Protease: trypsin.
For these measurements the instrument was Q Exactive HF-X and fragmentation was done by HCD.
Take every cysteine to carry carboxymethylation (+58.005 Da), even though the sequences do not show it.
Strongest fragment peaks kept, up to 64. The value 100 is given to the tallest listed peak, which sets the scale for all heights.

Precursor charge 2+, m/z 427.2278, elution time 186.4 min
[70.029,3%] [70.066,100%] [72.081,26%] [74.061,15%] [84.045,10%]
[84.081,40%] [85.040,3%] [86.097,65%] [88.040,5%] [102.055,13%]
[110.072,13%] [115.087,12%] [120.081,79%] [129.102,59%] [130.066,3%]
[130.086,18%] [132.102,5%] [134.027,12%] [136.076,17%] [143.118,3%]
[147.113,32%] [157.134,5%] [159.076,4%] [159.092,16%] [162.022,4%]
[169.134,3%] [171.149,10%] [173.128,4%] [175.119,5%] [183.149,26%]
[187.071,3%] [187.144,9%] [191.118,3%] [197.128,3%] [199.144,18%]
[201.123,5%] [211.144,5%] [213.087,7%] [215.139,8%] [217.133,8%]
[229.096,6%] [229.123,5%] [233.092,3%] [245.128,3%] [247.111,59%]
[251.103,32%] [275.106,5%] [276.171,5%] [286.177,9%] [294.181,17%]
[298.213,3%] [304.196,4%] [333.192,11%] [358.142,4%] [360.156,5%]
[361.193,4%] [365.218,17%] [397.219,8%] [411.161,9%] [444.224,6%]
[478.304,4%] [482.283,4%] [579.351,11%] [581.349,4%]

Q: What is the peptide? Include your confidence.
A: CLTIAFK
Assignment confidence: firm

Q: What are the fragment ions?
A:
mz,ion
120.081,imm F
86.097,imm L/I
129.102,y(1)-H2O
247.111,a(2)
84.081,imm K-NH3
147.113,y(1)
130.086,y(1)-NH3
365.218,y(3)
294.181,y(2)
74.061,imm T
134.027,a(1)
579.351,y(5)
286.177,int(TIA)
275.106,b(2)
276.171,y(2)-H2O
478.304,y(4)
358.142,b(3)-H2O

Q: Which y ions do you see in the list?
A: y1, y2, y3, y4 and y5.

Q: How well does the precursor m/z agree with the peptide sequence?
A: Theory gives m/z 427.2280; the error is then -0.6 ppm.